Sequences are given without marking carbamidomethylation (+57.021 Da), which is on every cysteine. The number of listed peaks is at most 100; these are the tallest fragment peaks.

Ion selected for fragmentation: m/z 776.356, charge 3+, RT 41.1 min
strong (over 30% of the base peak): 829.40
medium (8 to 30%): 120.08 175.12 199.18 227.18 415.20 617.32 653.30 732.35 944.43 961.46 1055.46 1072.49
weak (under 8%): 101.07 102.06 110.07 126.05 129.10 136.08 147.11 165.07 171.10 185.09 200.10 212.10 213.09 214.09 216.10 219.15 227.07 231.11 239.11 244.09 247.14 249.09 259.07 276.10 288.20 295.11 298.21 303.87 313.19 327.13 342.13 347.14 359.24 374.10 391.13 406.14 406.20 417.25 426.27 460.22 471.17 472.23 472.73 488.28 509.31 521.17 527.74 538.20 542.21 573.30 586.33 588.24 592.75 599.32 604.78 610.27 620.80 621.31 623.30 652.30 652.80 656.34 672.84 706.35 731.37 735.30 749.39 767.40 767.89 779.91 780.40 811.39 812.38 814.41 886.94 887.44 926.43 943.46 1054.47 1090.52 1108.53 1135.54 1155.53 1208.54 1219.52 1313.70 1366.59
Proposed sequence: ILAQM[+15.9949]TGTEFM[+15.9949]QDPDEEALR
Conf.: 99%
Mods: oxidation on M5 and oxidation on M11; Cleavages seen: 16 of 19; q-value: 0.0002; Protein match: LIM domain-binding protein 3 (LDB3, O75112); Location: 277-296; Protein's organism: Homo sapiens; Measured neutral mass: 2326.046 Da
Explained peaks: 101.07 [imm. Q], 102.06 [imm. E], 120.08 [imm. F], 175.12 [y1], 185.09 [internal DP-CO], 199.18 [a2], 200.10 [internal AQ], 213.09 [internal DP], 216.10 [internal QD-CO], 227.18 [b2], 244.09 [internal QD], 249.09 [internal M[+15.9949]T], 276.10 [internal QM[+15.9949]], 288.20 [y2], 295.11 [internal FM[+15.9949]], 298.21 [b3], 313.19 [internal LAQ], 342.13 [internal PDE], 347.14 [internal AQM[+15.9949]], 359.24 [y3], 391.13 [internal M[+15.9949]QD], 406.20 [y7-H2O(2+)], 415.20 [y7(2+)], 426.27 [b4], 460.22 [internal LAQM[+15.9949]], 471.17 [internal PDEE], 488.28 [y4], 509.31 [b5-CH4SO], 527.74 [y9-H2O(2+)], 538.20 [internal FM[+15.9949]QD], 542.21 [internal PDEEA], 573.30 [b5], 599.32 [y5-H2O], 610.27 [y10(2+)], 617.32 [y5], 656.34 [b6-H2O], 731.37 [b7], 732.35 [y6], 811.39 [y7-H2O], 812.38 [y7-NH3], 814.41 [b8-H2O], 829.40 [y7], 926.43 [y8-H2O], 943.46 [b9-H2O], 944.43 [y8], 961.46 [b9], 1054.47 [y9-H2O], 1055.46 [y9-NH3], 1072.49 [y9], 1090.52 [b10-H2O], 1108.53 [b10], 1155.53 [y10-CH4SO], 1219.52 [y10], 1366.59 [y11]

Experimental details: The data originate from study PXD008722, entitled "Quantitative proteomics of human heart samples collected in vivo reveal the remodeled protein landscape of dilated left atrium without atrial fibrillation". The analysed material came from Homo sapiens. The proteins had been digested by trypsin. How were the spectra acquired? On Q Exactive, using HCD.